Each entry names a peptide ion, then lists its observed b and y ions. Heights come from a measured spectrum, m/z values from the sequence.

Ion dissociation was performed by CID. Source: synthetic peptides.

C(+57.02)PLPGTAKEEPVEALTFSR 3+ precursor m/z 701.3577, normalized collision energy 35
205.113	1	y3++
258.091	2	b2+
262.151	1	y2+
312.179	2	y5++
347.698	1	y6++
371.175	33	b3+
409.219	5	y3+
412.219	1	y7++
413.218	1	b8++
468.228	2	b4+
477.739	1	b9++
510.267	24	y4+
510.280	24	y9++
525.249	2	b5+
542.261	7	b10++
590.787	2	b11++
623.351	7	y5+
626.297	5	b6+
639.322	3	y11++
640.321	7	b12++
694.388	8	y6+
697.334	1	b7+
738.888	1	y13++
740.361	3	b14++
789.412	2	y14++
796.903	2	b15++
817.923	5	y15++
823.431	14	y7+
825.429	3	b8+
866.449	100	y16++
920.961	1	b17++
922.499	9	y8+
922.991	9	y17++
954.471	1	b9+
964.477	1	b18++
971.518	2	y18++
1019.552	13	y9+
1083.514	5	b10+
1148.595	1	y10+
1180.567	1	b11+
1277.637	1	y11+
1279.635	1	b12+
1405.732	1	y12+

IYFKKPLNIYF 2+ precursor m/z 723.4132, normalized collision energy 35
277.155	41	b2+
329.150	30	y2+
389.237	1	b6++
424.223	14	b3+
442.234	4	y3+
445.779	1	b7++
502.800	22	b8++
511.805	3	y8++
552.318	8	b4+
556.277	5	y4+
559.342	20	b9++
585.340	65	y9++
640.874	73	b10++
666.871	37	y10++
680.413	23	b5+
766.413	26	y6+
777.466	2	b6+
890.550	10	b7+
894.508	37	y7+
1004.593	100	b8+
1022.603	22	y8+
1117.677	36	b9+
1169.672	34	y9+
1280.740	2	b10+
1332.735	1	y10+

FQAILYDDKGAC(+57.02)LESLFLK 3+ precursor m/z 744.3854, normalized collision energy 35
260.197	2	y2+
260.678	2	y4++
276.134	22	b2+
304.194	1	y5++
347.171	20	b3+
368.716	1	y6++
407.265	2	y3+
425.258	2	y7++
460.255	11	b4+
505.273	5	y8++
520.349	1	y4+
547.779	1	b9++
569.302	2	y10++
573.340	9	b5+
576.290	1	b10++
607.381	4	y5+
611.809	5	b11++
633.350	5	y11++
690.863	10	y12++
691.824	10	b12++
736.403	14	b6+
736.424	14	y6+
748.366	1	b13++
748.377	1	y13++
829.908	70	y14++
849.508	5	y7+
851.430	6	b7+
856.403	2	b15++
886.450	100	y15++
912.945	2	b16++
966.457	2	b8+
986.480	7	b17++
1009.539	6	y8+
1042.540	21	y18++
1043.022	21	b18++
1080.576	2	y9+
1094.552	2	b9+
1137.597	3	y10+
1151.573	1	b10+
1222.610	2	b11+
1265.692	1	y11+
1380.719	1	y12+
1382.641	1	b12+
1495.725	1	b13+
1495.746	1	y13+

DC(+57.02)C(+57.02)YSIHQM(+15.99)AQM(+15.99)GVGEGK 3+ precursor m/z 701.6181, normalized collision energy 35
195.603	1	y4++
204.134	1	y2+
245.137	1	y5++
276.065	11	b2+
333.177	1	y3+
347.165	1	y7++
390.198	4	y4+
411.195	1	y8++
436.096	8	b3+
468.671	1	b7++
489.267	1	y5+
520.231	1	y10++
532.700	5	b8++
546.288	6	y6+
584.260	3	y11++
599.159	3	b4+
606.218	3	b9++
641.736	2	b10++
652.790	17	y12++
686.191	4	b5+
693.324	11	y7+
709.332	2	y13++
752.848	33	y14++
779.283	2	b12++
799.275	1	b6+
807.794	1	b13++
821.382	3	y8+
834.379	39	y15++
857.328	4	b14++
885.839	1	b15++
892.419	4	y9+
914.395	100	y16++
936.334	2	b7+
950.360	4	b16++
978.871	1	b17++
994.410	1	y17++
1039.455	1	y10+
1064.392	1	b8+
1167.513	1	y11+
1211.428	1	b9+
1282.465	1	b10+
1304.572	1	y12+
1713.649	1	b14+

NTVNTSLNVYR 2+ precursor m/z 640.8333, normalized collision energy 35
175.119	1	y1+
216.098	18	b2+
315.166	19	b3+
338.182	32	y2+
376.208	3	y6++
426.732	1	y7++
429.209	8	b4+
437.251	9	y3+
483.754	1	y8++
530.257	10	b5+
533.288	12	y9++
551.294	30	y4+
583.812	4	y10++
617.289	4	b6+
664.378	21	y5+
730.373	4	b7+
751.410	36	y6+
844.416	3	b8+
852.457	30	y7+
943.484	14	b9+
966.500	100	y8+
1065.569	34	y9+
1106.548	4	b10+
1166.616	1	y10+

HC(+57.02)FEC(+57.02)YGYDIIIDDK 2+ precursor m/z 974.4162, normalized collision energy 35
298.097	27	b2+
377.167	41	y3+
416.227	7	y7++
445.165	17	b3+
490.251	64	y4+
497.758	3	y8++
559.197	2	b8++
574.208	24	b4+
603.335	86	y5+
687.816	5	y11++
716.419	65	y6+
729.794	2	b11++
734.238	29	b5+
752.337	5	y12++
786.336	13	b12++
831.446	34	y7+
897.302	53	b6+
901.363	10	b14++
905.887	26	y14++
954.323	39	b7+
994.509	26	y8+
1051.531	78	y9+
1117.387	46	b8+
1214.594	60	y10+
1232.414	83	b9+
1345.498	86	b10+
1374.625	52	y11+
1458.582	90	b11+
1503.667	55	y12+
1571.666	63	b12+
1650.736	100	y13+
1686.693	52	b13+
1801.720	21	b14+
1810.766	13	y14+

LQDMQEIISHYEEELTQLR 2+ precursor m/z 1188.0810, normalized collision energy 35
357.177	2	b3+
416.262	2	y3+
488.217	1	b4+
517.309	7	y4+
598.292	2	b10++
616.276	2	b5+
630.393	10	y5+
659.325	1	y10++
702.841	1	y11++
744.345	1	b12++
745.319	4	b6+
759.383	13	y12++
759.436	13	y6+
815.925	3	y13++
858.403	9	b7+
873.388	1	b14++
880.447	2	y14++
888.479	15	y7+
944.476	4	y15++
971.487	5	b8+
980.454	1	b16++
1009.996	39	y16++
1017.521	23	y8+
1044.483	1	b17++
1058.519	2	b9+
1067.510	20	y17++
1101.025	1	b18++
1131.539	2	y18++
1180.584	21	y9+
1195.578	2	b10+
1317.643	38	y10+
1358.641	10	b11+
1404.675	100	y11+
1487.683	8	b12+
1517.759	48	y12+
1616.726	8	b13+
1630.844	18	y13+
1745.769	7	b14+
1759.886	8	y14+
1858.853	5	b15+
1887.945	1	y15+
1959.900	1	b16+

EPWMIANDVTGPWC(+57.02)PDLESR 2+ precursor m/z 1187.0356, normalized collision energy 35
391.194	5	y3+
413.182	2	b3+
504.278	21	y4+
544.222	3	b4+
619.305	9	y5+
657.307	6	b5+
659.298	2	y11++
716.357	100	y6+
728.344	7	b6+
766.346	3	y13++
823.367	4	y14++
842.387	4	b7+
876.388	61	y7+
915.428	4	y16++
957.413	8	b8+
980.948	6	y17++
1056.482	29	b9+
1062.467	7	y8+
1073.988	13	y18++
1122.514	22	y19++
1157.530	26	b10+
1159.520	89	y9+
1214.551	12	b11+
1216.542	100	y10+
1311.604	2	b12+
1317.589	73	y11+
1416.658	23	y12+
1497.683	11	b13+
1531.685	18	y13+
1645.728	23	y14+
1657.714	22	b14+
1716.765	36	y15+
1754.766	1	b15+
1829.849	10	y16+
1869.793	3	b16+
1960.889	2	y17+
1982.878	4	b17+